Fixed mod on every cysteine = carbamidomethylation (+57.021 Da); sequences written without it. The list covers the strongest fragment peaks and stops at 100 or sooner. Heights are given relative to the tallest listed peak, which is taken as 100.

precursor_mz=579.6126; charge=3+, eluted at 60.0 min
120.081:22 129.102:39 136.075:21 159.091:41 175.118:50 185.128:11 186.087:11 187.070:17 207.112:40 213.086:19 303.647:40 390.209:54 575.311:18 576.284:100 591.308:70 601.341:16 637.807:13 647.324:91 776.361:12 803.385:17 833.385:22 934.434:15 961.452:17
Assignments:
175.118: y(1)
390.209: y(3)
576.284: y(4)
647.324: y(5)
776.361: y(6)
833.385: y(7)
934.434: y(8)
591.308: b(5)
803.385: b(7)
961.452: b(9)
187.070: int GE
213.086: int DP
120.081: F immonium
159.091: W immonium
Best match: KSFLDPDTGEAWTNR
Probability: 0.99
Not ruled out: n/a
Molecular formula: C76H113N21O26; Theoretical neutral mass: 1735.8166 Da; Precursor mass error: -0.3 ppm; Intensity explained: 72%; Backbone bonds with an ion: 8 of 14; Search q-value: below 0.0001; Measured neutral mass: 1735.816 Da; Order taken from the database: K1-D5, P6-D7, T13-N14

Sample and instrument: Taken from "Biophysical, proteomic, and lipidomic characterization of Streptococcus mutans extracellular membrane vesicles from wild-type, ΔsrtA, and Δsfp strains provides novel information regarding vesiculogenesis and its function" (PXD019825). The biological material was derived from Streptococcus mutans serotype C. Experimental condition: material: cytoplasmic membrane; medium: Terleckyj defined medium; genotype: sfp deletion. Peptides were generated by digestion with trypsin. Note that the instrument was Q Exactive HF.